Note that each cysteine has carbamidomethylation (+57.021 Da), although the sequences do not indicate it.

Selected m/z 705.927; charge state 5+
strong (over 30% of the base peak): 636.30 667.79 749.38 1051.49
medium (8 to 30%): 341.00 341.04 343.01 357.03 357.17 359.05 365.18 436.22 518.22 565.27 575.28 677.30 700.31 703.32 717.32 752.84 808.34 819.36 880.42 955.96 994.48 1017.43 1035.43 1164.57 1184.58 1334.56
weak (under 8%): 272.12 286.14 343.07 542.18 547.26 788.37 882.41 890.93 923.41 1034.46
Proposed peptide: MSKEVEDSELADVAAVSAGNNDEIGNMIAEAMSK (0.90)
PTMs: none; Elemental formula: C143H237N39O58S3; Theoretical neutral mass: 3524.5957 Da; Matched intensity: 73%; Backbone bonds with an ion: 15 of 33; Source protein: Chaperonin 60 subunit beta 1, chloroplastic (CPN60B1, P21240); Position in protein: 189-222
Labelled peaks: internal-AEA 272.12, internal-ADV 286.14, internal-ADVA 357.17, y(3) 365.18, y(4) 436.22, b(9)++ 518.22, y(5) 565.27, b(5) 575.28, y(6) 636.30, b(12)++ 667.79, b(13)++ 717.32, y(7) 749.38, b(14)++ 752.84, b(15)++ 788.37, b(7) 819.36, y(8) 880.42, y(10)-NH3 1034.46, b(9) 1035.43, y(10) 1051.49, y(11) 1164.57, b(12) 1334.56

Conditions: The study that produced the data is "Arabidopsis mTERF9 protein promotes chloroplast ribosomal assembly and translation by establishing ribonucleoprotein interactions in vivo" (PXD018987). The sample was prepared from Arabidopsis thaliana. Digestion was done with trypsin. Instrument of acquisition: Q Exactive.